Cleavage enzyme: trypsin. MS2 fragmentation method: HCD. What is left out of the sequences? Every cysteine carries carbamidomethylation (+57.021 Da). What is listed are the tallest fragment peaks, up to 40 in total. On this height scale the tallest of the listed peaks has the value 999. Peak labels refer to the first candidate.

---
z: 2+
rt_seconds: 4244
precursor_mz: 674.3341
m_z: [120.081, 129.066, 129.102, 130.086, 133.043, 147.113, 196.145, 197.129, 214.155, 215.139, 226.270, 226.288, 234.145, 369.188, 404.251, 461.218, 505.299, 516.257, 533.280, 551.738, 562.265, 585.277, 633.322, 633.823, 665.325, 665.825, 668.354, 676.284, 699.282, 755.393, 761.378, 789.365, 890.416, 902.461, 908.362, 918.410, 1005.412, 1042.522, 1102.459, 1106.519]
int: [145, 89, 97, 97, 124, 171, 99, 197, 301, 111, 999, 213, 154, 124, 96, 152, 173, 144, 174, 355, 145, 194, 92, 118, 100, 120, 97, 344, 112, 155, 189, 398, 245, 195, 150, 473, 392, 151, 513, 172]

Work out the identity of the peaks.
214.155	a2
902.461	y8
505.299	y5
1106.519	y10
147.113	y1
755.393	y7
234.145	y2
1042.522	y10-CH4SO
120.081	imm(F)
665.825	precursor-NH3^2
665.325	precursor-H2O^2
130.086	y1-NH3
129.102	y1-H2O
404.251	y4

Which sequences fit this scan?
QIGM[Oxidation]FSYTGLSK [99%]